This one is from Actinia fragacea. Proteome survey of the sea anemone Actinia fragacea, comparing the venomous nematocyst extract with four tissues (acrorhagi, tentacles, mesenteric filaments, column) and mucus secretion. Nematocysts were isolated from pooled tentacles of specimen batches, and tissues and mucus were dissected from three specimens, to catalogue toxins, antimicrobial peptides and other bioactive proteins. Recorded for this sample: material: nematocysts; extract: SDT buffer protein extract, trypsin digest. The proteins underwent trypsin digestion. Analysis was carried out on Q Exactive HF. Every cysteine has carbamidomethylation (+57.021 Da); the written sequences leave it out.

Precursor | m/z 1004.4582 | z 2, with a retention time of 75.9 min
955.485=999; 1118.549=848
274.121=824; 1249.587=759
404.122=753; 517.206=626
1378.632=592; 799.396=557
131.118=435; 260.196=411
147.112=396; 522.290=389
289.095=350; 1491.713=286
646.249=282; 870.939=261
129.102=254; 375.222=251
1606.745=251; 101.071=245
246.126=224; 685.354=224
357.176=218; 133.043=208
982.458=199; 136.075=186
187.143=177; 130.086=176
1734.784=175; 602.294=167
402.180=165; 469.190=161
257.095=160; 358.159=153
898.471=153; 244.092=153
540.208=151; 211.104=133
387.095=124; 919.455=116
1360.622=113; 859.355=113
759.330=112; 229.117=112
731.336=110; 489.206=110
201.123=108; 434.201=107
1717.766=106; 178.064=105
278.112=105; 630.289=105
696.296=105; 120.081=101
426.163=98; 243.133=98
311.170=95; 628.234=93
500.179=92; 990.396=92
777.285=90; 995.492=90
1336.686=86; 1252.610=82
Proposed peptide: ICQDLEMYGVNYFDIK
Certainty: 90%
Formula: C90H134N20O28S2
Calculated monoisotopic mass: 2006.9118 Da
Source protein: Radixin-like (LOC116303168, A0A6P8IQI0)
Residues the ladder does not order: I1-C2
Explained peaks: {"147.112": "y(1)", "260.196": "y(2)", "375.222": "y(3)", "522.290": "y(4)", "685.354": "y(5)", "799.396": "y(6)", "898.471": "y(7)", "955.485": "y(8)", "1118.549": "y(9)", "1249.587": "y(10)", "1378.632": "y(11)", "1491.713": "y(12)", "1606.745": "y(13)", "1734.784": "y(14)", "274.121": "b(2)", "402.180": "b(3)", "517.206": "b(4)", "630.289": "b(5)", "759.330": "b(6)", "129.102": "y(1)-H2O", "130.086": "y(1)-NH3", "1360.622": "y(11)-H2O", "1717.766": "y(14)-NH3", "500.179": "b(4)-NH3", "246.126": "a(2)", "602.294": "a(5)", "731.336": "a(6)", "201.123": "int DL-CO", "229.117": "int DL", "243.133": "int LE", "244.092": "int QD", "278.112": "int NY", "289.095": "int CQ", "357.176": "int QDL", "358.159": "int DLE", "404.122": "int CQD", "426.163": "int YFD", "434.201": "int YGVN", "540.208": "int NYFD", "101.071": "Imm-Q", "120.081": "Imm-F", "133.043": "Imm-C(cam)", "136.075": "Imm-Y"}